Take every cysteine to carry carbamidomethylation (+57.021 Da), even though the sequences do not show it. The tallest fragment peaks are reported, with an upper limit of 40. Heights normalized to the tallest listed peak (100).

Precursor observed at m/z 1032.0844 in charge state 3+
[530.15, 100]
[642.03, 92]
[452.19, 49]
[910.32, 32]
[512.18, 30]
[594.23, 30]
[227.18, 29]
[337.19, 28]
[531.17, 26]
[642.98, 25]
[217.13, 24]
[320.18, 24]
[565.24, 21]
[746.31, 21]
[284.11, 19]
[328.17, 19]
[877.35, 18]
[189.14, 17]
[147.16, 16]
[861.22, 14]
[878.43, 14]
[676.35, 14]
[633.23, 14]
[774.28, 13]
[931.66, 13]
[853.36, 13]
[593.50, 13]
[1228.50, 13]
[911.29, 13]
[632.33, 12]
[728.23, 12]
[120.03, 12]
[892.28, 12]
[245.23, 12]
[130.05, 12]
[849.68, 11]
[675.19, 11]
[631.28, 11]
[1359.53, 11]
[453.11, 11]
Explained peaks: y1+ = 147.16, y2+ = 337.19, y3+ = 452.19, y4+ = 565.24, y6+ = 853.36, y7+ = 910.32, y10+ = 1228.50, y11+ = 1359.53, y14++ = 849.68, b2+ = 217.13, b6+ = 631.28, b7+ = 746.31, y1-NH3+ = 130.05, y2-NH3+ = 320.18, y5-NH3+ = 676.35, b7-H2O+ = 728.23, a2+ = 189.14, immonium F = 120.03, y3+ isotope = 453.11, y7+ isotope = 911.29
Sequence: SEPDDSDPFSFDGPEIMGCTGCQIDW(+3.99)K
Confidence in the match: 0.90
Close rivals: none in contention
Mods: oxidation to kynurenine on W26
Elemental formula: C130H188N32O50S3
Explained intensity: 41%
Bond coverage: 12 of 26
Source protein: Nucleosome assembly protein 1-like 1 (Nap1l1, P28656)
Protein positions: 237-263
Neutral mass: 3093.231 Da
Order not fixed by the main ion series: S1-E2, P3-S6, P8-G13, P14-I16, G18-T20, C22-Q23

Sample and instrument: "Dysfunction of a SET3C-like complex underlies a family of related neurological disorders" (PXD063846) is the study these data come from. Material from Mus musculus was analysed. The peptides result from digestion with trypsin. Precursors were fragmented using HCD. Low-resolution MS/MS; allow 0.5 m/z on fragment masses.